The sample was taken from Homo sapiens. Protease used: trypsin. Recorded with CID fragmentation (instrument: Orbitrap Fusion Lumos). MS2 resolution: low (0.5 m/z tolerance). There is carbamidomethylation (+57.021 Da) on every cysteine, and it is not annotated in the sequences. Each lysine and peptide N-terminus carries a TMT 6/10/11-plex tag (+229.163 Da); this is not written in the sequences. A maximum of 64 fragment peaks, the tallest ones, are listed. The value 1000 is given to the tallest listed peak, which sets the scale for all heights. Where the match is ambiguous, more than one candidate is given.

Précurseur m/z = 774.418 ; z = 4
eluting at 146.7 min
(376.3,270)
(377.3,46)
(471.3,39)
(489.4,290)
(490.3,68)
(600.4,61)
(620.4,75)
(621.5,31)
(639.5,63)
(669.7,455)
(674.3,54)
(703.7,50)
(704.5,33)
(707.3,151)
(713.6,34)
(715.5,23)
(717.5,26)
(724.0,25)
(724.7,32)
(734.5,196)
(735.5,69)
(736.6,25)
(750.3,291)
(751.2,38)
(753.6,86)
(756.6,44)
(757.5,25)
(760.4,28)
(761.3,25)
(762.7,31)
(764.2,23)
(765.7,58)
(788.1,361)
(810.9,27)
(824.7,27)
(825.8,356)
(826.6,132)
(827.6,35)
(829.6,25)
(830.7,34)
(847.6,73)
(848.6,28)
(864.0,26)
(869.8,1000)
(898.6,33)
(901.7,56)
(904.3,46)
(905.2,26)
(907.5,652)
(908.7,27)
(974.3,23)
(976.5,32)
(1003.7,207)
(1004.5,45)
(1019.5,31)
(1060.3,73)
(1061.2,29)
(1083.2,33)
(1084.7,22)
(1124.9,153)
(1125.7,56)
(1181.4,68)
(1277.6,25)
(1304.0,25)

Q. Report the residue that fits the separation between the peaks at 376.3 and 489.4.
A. It works out to 113.1, which fits leucine or isoleucine (L/I) (residue mass 113.1).

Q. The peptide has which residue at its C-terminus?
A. Lysine, i.e. K.

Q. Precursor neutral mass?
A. Computed: 3093.643 Da. Method: (m/z − 1.00728) × 4.

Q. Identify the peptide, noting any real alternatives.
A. VMDVTEDEEEEIKLEINMLK
Confidence: 99%

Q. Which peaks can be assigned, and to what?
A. 489.4 = y2, 376.3 = y1, 1003.7 = b13++, 734.5 = y4, 1124.9 = b15++, 620.4 = y3, 847.6 = y5, 735.5 = y4 isotope, 490.3 = y2 isotope, 674.3 = b4, 377.3 = y1 isotope, 976.5 = y6, 621.5 = y3 isotope, 1019.5 = b7, 848.6 = y5 isotope, 717.5 = y4-NH3, 1277.6 = b9, 829.6 = y5-H2O, 724.0 = y8++